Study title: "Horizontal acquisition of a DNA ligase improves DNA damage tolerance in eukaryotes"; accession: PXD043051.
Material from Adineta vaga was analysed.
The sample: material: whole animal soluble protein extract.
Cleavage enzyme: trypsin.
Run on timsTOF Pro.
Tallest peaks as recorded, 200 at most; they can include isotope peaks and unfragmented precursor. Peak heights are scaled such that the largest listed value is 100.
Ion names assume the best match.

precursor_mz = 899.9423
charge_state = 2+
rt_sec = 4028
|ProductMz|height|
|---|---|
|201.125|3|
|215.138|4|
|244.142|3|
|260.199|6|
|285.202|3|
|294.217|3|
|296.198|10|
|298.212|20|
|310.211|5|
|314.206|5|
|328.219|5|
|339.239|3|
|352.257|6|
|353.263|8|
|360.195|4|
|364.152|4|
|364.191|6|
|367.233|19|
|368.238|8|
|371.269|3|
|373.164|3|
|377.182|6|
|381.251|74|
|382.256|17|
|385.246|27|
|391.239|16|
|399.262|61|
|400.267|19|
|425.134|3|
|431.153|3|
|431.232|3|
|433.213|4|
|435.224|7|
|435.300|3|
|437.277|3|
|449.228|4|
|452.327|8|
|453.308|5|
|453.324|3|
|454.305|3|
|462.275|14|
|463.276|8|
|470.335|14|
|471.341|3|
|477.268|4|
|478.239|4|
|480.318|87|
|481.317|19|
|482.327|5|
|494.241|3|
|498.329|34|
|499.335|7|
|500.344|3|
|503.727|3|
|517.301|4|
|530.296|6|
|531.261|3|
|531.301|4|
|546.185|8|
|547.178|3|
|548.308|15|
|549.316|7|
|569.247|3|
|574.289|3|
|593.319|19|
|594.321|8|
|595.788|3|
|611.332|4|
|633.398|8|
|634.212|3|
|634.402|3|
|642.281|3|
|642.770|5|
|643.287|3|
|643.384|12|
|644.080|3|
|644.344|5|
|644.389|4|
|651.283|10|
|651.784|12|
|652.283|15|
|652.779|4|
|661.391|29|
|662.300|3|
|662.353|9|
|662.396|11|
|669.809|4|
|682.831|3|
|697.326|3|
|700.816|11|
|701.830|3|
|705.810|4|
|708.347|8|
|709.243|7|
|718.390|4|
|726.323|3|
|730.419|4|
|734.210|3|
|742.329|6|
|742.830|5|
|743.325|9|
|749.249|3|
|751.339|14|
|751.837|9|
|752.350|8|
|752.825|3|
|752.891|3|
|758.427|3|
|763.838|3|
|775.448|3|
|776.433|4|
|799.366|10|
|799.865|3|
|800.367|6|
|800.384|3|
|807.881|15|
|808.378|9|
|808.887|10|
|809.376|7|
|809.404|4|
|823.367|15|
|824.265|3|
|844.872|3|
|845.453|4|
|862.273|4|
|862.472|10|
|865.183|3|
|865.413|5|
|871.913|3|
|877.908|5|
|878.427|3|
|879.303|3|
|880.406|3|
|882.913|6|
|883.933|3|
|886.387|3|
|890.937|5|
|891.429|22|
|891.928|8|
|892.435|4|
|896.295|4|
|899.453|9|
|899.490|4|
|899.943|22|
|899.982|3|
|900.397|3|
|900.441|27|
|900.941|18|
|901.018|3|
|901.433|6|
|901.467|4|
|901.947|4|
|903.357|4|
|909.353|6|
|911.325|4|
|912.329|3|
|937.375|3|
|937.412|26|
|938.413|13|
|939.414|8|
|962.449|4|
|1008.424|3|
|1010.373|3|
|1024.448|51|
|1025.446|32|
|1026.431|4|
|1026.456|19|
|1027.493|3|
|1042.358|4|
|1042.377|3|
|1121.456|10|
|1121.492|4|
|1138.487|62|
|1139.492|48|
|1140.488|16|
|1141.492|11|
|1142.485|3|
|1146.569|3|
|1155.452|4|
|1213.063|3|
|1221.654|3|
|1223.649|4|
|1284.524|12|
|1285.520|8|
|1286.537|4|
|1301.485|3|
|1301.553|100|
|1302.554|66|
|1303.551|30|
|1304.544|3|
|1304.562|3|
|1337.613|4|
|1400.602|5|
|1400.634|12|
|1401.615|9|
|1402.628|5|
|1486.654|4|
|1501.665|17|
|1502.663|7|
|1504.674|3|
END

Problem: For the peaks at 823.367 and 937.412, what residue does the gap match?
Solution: They sit 114.045 apart, and that matches asparagine (N) (residue mass 114.043).

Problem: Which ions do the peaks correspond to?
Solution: [(201.125, "TV internal"), (215.138, "IT internal"), (260.199, "y(2)"), (296.198, "ITV-H2O internal"), (298.212, "b(3)"), (314.206, "ITV internal"), (364.191, "TVY internal"), (371.269, "a(4)"), (377.182, "VYN internal"), (381.251, "b(4)-H2O"), (382.256, "b(4)-H2O isotope"), (391.239, "y(3)"), (399.262, "b(4)"), (400.267, "b(4) isotope"), (431.153, "NSND internal"), (462.275, "y(4)"), (463.276, "y(4) isotope"), (470.335, "a(5)"), (471.341, "a(5) isotope"), (480.318, "b(5)-H2O"), (481.317, "b(5)-H2O isotope"), (498.329, "b(5)"), (499.335, "b(5) isotope"), (503.727, "y(9)-H2O(2+)"), (593.319, "y(5)"), (594.321, "y(5) isotope"), (633.398, "a(6)"), (634.402, "a(6) isotope"), (642.281, "y(11)-H2O(2+)"), (642.770, "y(11)-NH3(2+)"), (643.384, "b(6)-H2O"), (644.389, "b(6)-H2O isotope"), (651.283, "y(11)(2+)"), (651.784, "y(11)(2+) isotope"), (652.283, "y(11)(2+) 2nd isotope"), (652.779, "y(11)(2+) 3rd isotope"), (661.391, "b(6)"), (662.396, "b(6) isotope"), (700.816, "y(12)(2+)"), (708.347, "y(6)"), (742.329, "y(13)-H2O(2+)"), (742.830, "y(13)-H2O(2+) isotope"), (743.325, "y(13)-H2O(2+) 2nd isotope"), (751.339, "y(13)(2+)"), (751.837, "y(13)(2+) isotope"), (775.448, "b(7)"), (799.366, "y(14)-NH3(2+)"), (799.865, "y(14)-NH3(2+) isotope"), (800.367, "y(14)-NH3(2+) 2nd isotope"), (807.881, "y(14)(2+)"), (808.378, "y(14)(2+) isotope"), (823.367, "y(7)"), (845.453, "b(8)-NH3"), (862.472, "b(8)"), (890.937, "precursor-H2O(2+)"), (891.429, "precursor-NH3(2+)"), (891.928, "precursor-NH3(2+) isotope"), (892.435, "precursor-NH3(2+) 2nd isotope"), (899.943, "precursor(2+)"), (900.441, "precursor(2+) isotope"), (900.941, "precursor(2+) 2nd isotope"), (937.412, "y(8)"), (938.413, "y(8) isotope"), (939.414, "y(8) 2nd isotope"), (1024.448, "y(9)"), (1025.446, "y(9) isotope"), (1026.456, "y(9) 2nd isotope"), (1121.456, "y(10)-NH3"), (1138.487, "y(10)"), (1139.492, "y(10) isotope"), (1140.488, "y(10) 2nd isotope"), (1141.492, "y(10) 3rd isotope"), (1284.524, "y(11)-NH3"), (1285.520, "y(11)-NH3 isotope"), (1301.553, "y(11)"), (1302.554, "y(11) isotope"), (1303.551, "y(11) 2nd isotope"), (1304.544, "y(11) 3rd isotope"), (1304.562, "y(11) 3rd isotope"), (1337.613, "b(12)"), (1400.634, "y(12)"), (1501.665, "y(13)"), (1502.663, "y(13) isotope")]

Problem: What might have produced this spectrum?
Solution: ALITVYNSNDDMAMIK
Assignment confidence: very strong